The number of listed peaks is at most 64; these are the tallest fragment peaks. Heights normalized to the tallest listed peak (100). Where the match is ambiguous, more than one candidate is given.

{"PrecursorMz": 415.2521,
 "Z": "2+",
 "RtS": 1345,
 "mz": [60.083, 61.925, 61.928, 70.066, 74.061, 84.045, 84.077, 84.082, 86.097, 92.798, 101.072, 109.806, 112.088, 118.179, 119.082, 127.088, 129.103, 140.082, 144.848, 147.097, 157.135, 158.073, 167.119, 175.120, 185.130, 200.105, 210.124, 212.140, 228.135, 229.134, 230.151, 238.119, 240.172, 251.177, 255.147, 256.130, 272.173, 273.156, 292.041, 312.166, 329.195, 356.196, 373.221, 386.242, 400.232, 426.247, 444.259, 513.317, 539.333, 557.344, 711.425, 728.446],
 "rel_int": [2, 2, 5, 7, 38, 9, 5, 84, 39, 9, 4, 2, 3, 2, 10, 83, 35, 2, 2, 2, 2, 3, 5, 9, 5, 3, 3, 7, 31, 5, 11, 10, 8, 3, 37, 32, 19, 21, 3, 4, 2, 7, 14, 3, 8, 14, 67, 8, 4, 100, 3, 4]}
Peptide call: TKSLQPR
Conf.: confident, 99%
Modified residues: none; Molecular formula: C35H64N12O11; Calculated monoisotopic mass: 828.4818 Da; Mass error: +9.5 ppm; Share of listed intensity explained: 36%; Bonds covered: 6 of 6; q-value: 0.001; Species: Homo sapiens
Labelled peaks: 70.066 [imm. P] | 74.061 [a1] | 84.045 [imm. Q-NH3] | 84.082 [imm. K-NH3] | 86.097 [imm. L/I] | 101.072 [imm. Q] | 112.088 [imm. R-NH3] | 175.120 [y1] | 212.140 [b2-H2O] | 230.151 [b2] | 255.147 [y2-NH3] | 272.173 [y2] | 400.232 [y3] | 513.317 [y4] | 711.425 [y6-NH3] | 728.446 [y6]

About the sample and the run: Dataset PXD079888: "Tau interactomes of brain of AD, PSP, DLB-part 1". Sample source (organism): Homo sapiens. Sample details: material: postmortem brain; clinical group: progressive supranuclear palsy; treatment: pull-down with T18 anti-misfolded tau antibody. Digestion: trypsin. Fragmentation: HCD; instrument: Q Exactive.